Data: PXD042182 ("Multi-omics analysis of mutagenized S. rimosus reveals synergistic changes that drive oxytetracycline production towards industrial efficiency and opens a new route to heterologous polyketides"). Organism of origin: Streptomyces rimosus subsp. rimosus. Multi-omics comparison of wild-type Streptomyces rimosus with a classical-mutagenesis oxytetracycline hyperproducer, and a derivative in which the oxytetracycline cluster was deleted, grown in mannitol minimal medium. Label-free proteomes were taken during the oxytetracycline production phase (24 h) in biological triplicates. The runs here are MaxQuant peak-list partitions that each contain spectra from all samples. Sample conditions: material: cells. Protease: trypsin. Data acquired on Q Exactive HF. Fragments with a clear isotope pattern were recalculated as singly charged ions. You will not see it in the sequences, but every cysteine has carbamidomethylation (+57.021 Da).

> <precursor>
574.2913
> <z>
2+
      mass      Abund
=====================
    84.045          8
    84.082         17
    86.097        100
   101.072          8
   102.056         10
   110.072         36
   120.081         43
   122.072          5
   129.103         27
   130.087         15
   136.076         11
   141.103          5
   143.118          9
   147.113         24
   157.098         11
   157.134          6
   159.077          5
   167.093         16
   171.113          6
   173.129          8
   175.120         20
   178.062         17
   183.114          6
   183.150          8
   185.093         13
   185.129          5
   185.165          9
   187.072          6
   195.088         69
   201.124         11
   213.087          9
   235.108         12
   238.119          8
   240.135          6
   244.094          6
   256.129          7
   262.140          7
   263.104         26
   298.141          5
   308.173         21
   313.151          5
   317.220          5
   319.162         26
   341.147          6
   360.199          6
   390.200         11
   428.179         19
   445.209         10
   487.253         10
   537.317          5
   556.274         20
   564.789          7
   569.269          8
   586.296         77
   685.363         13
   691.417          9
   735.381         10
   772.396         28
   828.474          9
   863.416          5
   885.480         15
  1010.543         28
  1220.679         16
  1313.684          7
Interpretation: FDLSVPENAR [firm, 99%]
Modifications: none; Formula: C50H78N14O17; Calculated monoisotopic mass: 1146.5669 Da; Explained intensity: 38%; Bond coverage: 6 of 9; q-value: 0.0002; Protein: General stress protein 69 (yhdN6, A0ABY3Z2I5); Protein's organism: Streptomyces rimosus
Peak assignments: y1 = 175.120, y3 = 360.199, y5 = 586.296, y6 = 685.363, y7 = 772.396, y8 = 885.480, b2 = 263.104, y5-NH3 = 569.269, b4-H2O = 445.209, a2 = 235.108, internal PEN = 341.147, immonium E-H2O = 84.045, immonium L/I = 86.097, immonium E = 102.056, immonium F = 120.081